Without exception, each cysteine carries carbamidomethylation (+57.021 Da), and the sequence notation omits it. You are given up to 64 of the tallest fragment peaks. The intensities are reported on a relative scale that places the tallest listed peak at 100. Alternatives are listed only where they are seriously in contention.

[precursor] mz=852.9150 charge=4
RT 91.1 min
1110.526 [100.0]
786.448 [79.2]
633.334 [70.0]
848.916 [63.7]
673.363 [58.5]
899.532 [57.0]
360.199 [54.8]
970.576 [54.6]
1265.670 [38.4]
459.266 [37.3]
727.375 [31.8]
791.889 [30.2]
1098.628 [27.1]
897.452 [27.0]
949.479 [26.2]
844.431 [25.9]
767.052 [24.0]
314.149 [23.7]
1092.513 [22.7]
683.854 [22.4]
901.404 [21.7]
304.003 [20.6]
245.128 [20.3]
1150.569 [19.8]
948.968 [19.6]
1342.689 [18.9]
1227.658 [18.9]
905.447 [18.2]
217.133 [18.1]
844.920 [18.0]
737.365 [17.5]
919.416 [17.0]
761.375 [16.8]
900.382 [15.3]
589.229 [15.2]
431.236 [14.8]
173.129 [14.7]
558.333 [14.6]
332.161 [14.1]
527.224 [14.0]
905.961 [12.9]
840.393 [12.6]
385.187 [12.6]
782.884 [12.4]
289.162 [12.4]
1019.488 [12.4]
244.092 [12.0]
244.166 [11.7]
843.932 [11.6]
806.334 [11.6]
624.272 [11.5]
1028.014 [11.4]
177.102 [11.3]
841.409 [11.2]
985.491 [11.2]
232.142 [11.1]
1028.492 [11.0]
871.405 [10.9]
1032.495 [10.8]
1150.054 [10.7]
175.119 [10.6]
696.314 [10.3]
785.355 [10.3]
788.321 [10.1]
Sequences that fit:
- EMLPHYEPIPFSASLNESTPTGITDHIAQGR: 99%
Chemical formula: C150H230N40O49S | Calculated monoisotopic mass: 3407.6456 Da | Precursor error: -4.3 ppm | Bonds covered: 15 of 30 | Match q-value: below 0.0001 | Order not fixed by the main ion series: E1-E7, P8-I9, P10-F11, S12-A13, P20-I23, T24-I27
Ion assignments: 175.119 y1 +R; 232.142 y2 +G; 360.199 y3 +Q; 431.236 y4 +A; 897.452 y8; 1265.670 y12; 633.334 y12(2+); 683.854 y13(2+) +T; 727.375 y14(2+) +S; 791.889 y15(2+) +E; 848.916 y16(2+) +N; 905.447 y17(2+) +L; 948.968 y18(2+) +S; 1028.014 y20(2+) +SA; 1150.054 y22(2+) +PF; 767.052 y22(3+); 900.382 b7; 1110.526 b9 +PI; 782.884 y15-H2O(2+); 840.393 y16-NH3(2+); 1019.488 y20-NH3(2+); 1092.513 b9-H2O; 217.133 int PF-CO; 244.092 int NE; 245.128 int PF; 314.149 int PFS-H2O; 332.161 int PFS; 527.224 int PHYE; 737.365 int PHYEPI
Another precursor seems to contribute: GFGTDEQAIIDVVANR [z=2] - 289.162 y2; 459.266 y4; 558.333 y5; 673.363 y6; 786.448 y7; 806.334 b8; 899.532 y8; 919.416 b9; 1032.495 b10; 1098.628 y10; 1342.689 y12

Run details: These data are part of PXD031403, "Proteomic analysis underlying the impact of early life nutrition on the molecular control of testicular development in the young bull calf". The sample derives from Bos taurus. Digestion: trypsin. Measured on Q Exactive (HCD).